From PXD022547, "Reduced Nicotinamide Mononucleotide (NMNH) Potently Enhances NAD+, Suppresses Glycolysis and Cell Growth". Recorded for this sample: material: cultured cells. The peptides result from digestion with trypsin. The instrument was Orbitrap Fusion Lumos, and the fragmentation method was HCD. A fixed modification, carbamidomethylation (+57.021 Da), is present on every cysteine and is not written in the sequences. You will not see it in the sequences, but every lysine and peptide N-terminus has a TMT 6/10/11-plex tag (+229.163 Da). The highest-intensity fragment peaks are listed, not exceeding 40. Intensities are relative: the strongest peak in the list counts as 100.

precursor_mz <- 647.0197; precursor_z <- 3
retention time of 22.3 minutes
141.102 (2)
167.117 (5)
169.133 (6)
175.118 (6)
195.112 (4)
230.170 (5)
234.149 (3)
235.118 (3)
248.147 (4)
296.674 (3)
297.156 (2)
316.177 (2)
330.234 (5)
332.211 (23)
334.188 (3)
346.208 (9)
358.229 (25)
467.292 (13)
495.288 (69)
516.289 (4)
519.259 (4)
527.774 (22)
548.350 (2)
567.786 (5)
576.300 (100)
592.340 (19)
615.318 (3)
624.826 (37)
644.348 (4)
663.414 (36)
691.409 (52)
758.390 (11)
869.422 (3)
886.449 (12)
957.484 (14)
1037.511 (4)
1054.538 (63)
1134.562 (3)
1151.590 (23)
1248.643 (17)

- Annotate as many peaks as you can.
  y10++ 576.300 | b2 495.288 | y9 1054.538 | b4 691.409 | y11++ 624.826 | a4 663.414 | b1 358.229 | y10 1151.590 | y9++ 527.774 | b3 592.340 | y11 1248.643 | y8 957.484 | a2 467.292 | y7 886.449 | y6 758.390 | b4++ 346.208 | y1 175.118 | a1 330.234 | tag ion 230.170 | int. PP-CO 167.117 | y10-NH3++ 567.786 | int. PP 195.112 | y9-NH3 1037.511 | y4 516.289 | b2++ 248.147 | y5 644.348 | y9-NH3++ 519.259 | y7-NH3 869.422 | int. HP 235.118 | y10-NH3 1134.562 | b3++ 296.674 | int. HPV 334.188 | int. PAQ 297.156

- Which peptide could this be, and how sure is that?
  QHPVPPPAQNQNQVR - 0.99